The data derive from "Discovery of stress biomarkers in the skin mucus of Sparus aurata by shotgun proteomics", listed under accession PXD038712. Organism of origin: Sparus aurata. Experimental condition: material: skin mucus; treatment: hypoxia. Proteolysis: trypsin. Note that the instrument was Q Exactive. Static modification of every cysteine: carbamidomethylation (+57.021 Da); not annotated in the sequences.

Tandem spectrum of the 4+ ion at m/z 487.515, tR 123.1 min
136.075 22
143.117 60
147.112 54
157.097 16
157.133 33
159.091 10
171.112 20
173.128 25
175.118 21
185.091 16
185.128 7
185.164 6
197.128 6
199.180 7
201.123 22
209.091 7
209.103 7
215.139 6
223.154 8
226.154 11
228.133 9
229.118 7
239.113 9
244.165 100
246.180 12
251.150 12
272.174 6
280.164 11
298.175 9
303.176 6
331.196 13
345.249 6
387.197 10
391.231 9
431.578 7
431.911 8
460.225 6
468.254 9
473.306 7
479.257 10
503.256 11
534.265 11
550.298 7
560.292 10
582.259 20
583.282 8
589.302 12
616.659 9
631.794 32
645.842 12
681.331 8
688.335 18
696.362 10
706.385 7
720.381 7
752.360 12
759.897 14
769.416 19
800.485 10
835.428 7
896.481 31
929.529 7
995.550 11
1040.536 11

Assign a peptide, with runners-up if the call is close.
VGLTHIMEHEDVIQVVK, 0.99

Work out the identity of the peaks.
[(147.112, "y1"), (157.097, "b2"), (173.128, "y3(2+)"), (246.180, "y2"), (345.249, "y3"), (473.306, "y4"), (616.659, "y16(3+)"), (631.794, "b11(2+)"), (681.331, "b12(2+)"), (720.381, "y12(2+)"), (800.485, "y7"), (929.529, "y8")]

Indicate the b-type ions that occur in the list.
b2, b11 and b12.

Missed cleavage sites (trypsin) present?
No.

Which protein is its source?
Developmentally-regulated GTP-binding protein 2 (DRG2, A0A671X4H1), residues 351 to 367.

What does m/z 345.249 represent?
The peak at m/z 345.249 is assigned to y3, which represents the last 3 residues (VVK), charge 1+.